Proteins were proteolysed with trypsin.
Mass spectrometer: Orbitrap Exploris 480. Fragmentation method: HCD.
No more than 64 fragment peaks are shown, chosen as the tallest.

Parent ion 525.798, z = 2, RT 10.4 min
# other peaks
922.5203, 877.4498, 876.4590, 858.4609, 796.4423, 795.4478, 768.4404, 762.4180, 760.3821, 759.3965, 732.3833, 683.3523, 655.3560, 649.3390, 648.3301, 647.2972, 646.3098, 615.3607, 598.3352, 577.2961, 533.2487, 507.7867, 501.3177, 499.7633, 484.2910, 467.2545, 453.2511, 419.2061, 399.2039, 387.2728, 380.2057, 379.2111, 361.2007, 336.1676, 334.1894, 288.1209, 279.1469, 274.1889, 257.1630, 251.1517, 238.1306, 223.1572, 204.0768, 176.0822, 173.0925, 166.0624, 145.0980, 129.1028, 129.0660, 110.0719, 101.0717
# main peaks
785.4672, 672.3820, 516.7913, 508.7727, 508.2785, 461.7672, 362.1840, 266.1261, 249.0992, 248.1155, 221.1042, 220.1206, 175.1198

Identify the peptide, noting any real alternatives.
QHLGNNIVR, 99%

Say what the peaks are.
101.07 (a1) | 110.07 (immonium H) | 175.12 (y1) | 223.16 (int HL-CO) | 238.13 (a2) | 248.12 (b2-H2O) | 249.10 (b2-NH3) | 251.15 (int HL) | 257.16 (y2-NH3) | 266.13 (b2) | 274.19 (y2) | 361.20 (b3-H2O) | 362.18 (b3-NH3) | 379.21 (b3) | 387.27 (y3) | 399.20 (int LGNN) | 419.21 (b4-NH3) | 453.25 (y8-NH3^2+) | 461.77 (y8^2+) | 484.29 (y4-NH3) | 501.32 (y4) | 516.79 (prec-H2O^2+) | 533.25 (b5-NH3) | 598.34 (y5-NH3) | 615.36 (y5) | 646.31 (b6-H2O) | 647.30 (b6-NH3) | 655.36 (y6-NH3) | 672.38 (y6) | 759.40 (b7-H2O) | 760.38 (b7-NH3) | 768.44 (y7-NH3) | 785.47 (y7) | 858.46 (b8-H2O) | 922.52 (y8)

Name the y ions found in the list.
y1, y2, y3, y4, y5, y6, y7 and y8.

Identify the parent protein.
ATP synthase subunit beta (atpD, A0A1M6HP77, Desulfofundulus thermosubterraneus), residues 46 to 54.

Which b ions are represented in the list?
b2 and b3.